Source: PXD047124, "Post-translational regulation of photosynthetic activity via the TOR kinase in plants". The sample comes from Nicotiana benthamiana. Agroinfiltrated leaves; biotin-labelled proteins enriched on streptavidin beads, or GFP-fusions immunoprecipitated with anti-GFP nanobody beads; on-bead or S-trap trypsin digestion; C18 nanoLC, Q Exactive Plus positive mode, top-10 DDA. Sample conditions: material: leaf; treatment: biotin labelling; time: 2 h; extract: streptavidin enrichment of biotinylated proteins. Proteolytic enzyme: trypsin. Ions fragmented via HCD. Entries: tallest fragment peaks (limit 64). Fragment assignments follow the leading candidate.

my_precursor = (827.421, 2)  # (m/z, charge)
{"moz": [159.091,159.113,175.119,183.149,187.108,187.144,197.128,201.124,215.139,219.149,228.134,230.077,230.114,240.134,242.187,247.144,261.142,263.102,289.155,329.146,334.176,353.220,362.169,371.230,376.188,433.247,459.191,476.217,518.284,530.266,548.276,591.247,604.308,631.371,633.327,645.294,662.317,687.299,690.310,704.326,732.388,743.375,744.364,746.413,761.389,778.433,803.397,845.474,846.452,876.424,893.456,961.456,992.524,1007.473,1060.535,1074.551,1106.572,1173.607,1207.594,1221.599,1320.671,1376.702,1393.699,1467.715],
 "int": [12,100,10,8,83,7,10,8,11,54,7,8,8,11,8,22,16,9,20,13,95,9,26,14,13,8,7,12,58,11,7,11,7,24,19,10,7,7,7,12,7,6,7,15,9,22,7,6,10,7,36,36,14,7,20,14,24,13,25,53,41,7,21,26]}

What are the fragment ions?
a2 = 159.113 | b2 = 187.108 | int(VF-28) = 219.149 | int(DN) = 230.077 | int(LK) = 242.187 | int(VF) = 247.144 | y2 = 261.142 | int(DF) = 263.102 | int(VDN) = 329.146 | b3 = 334.176 | int(LKE-18) = 353.220 | int(FVD) = 362.169 | int(LKE) = 371.230 | int(DFL) = 376.188 | b4 = 433.247 | int(FVDN) = 476.217 | y4 = 518.284 | b5-18 = 530.266 | b5 = 548.276 | y5 = 631.371 | b6-17 = 645.294 | b6 = 662.317 | b7-18 = 743.375 | b7-17 = 744.364 | b7 = 761.389 | y6 = 778.433 | b8 = 876.424 | y7 = 893.456 | y8 = 992.524 | y9 = 1106.572 | y10 = 1221.599 | y11 = 1320.671 | b12 = 1393.699 | y12 = 1467.715

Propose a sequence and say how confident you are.
SVFVDNVDFLKELE, 99%

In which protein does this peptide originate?
lactoylglutathione lyase (LOC104215456, A0A1U7VF87, Nicotiana sylvestris), residues 349 to 362 (other genes whose proteins hold it: 2).

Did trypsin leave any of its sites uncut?
The number of missed sites is 1: after K11.

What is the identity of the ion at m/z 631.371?
The m/z 631.371 peak is y5, meaning the last 5 residues (LKELE), charge 1+.

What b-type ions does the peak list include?
b2, b3, b4, b5, b6, b7, b8 and b12.